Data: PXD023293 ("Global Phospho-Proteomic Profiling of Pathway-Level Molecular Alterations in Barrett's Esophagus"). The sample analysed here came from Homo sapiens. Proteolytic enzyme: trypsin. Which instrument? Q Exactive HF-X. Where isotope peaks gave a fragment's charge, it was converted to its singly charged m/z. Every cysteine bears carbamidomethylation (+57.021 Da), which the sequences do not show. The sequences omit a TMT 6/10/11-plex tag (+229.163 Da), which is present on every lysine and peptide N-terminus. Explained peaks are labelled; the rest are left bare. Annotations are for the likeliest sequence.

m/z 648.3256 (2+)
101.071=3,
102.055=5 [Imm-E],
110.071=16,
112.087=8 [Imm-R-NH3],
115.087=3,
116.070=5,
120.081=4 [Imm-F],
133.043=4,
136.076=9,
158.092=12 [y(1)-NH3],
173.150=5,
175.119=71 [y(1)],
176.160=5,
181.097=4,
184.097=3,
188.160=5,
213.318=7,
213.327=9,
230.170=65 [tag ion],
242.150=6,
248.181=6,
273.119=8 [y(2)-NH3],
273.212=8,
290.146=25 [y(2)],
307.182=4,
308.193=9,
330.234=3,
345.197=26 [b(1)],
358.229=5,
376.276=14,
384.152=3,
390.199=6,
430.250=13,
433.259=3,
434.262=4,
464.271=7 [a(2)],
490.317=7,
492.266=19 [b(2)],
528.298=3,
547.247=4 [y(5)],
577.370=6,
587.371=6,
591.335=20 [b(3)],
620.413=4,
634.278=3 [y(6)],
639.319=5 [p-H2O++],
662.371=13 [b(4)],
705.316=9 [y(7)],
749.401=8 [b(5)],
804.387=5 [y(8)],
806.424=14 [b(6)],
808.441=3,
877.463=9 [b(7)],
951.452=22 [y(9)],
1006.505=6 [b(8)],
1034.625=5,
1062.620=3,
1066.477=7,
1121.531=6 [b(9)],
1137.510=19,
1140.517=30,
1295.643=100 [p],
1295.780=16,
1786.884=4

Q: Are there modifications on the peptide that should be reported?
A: No.

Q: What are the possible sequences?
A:
1. DFVASGAEDR, 99%

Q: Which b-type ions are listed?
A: b1, b2, b3, b4, b5, b6, b7, b8 and b9.

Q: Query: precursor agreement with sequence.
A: theoretical_mz=648.3251; error=+0.8 ppm.

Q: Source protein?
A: F-box/WD repeat-containing protein 5 (FBXW5, Q969U6), residues 482 to 491.

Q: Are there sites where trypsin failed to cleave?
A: None were missed.